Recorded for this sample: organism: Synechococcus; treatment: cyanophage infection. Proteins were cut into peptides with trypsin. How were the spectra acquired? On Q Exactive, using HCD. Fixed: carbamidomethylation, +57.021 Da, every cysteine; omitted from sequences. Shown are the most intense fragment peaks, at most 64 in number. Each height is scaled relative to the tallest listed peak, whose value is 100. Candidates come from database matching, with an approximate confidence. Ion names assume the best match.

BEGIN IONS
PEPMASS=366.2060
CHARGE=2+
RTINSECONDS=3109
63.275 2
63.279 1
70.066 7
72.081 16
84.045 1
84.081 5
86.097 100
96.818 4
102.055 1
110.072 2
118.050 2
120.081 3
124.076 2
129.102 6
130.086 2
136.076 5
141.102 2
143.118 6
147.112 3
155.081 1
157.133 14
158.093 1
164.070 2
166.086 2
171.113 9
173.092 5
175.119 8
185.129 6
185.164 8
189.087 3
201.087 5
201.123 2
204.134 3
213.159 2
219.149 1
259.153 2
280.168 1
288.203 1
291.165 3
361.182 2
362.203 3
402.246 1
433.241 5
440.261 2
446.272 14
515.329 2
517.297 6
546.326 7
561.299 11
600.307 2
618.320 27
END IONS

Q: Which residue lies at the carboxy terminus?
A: The residue is arginine (R).

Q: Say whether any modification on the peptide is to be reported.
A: No, there is none to report.

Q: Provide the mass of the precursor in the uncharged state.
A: Subtract 1.00728 from the m/z and multiply the result by 2: 730.397 Da.

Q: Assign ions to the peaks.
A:
imm L/I 86.10
y6 618.32
y4 446.27
y5 561.30
b2 171.11
y1 175.12
a2 143.12
y6-H2O 600.31
y2 288.20
y1-NH3 158.09

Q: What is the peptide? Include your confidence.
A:
1. LGDGTLR, probability 0.99
Probable co-eluting peptide: ALLAASGK, charge 2, m/z 365.73; its peaks: y1 147.11, b2 185.13, y2 204.13, y3 291.17, y4 362.20, y5 433.24, y6 546.33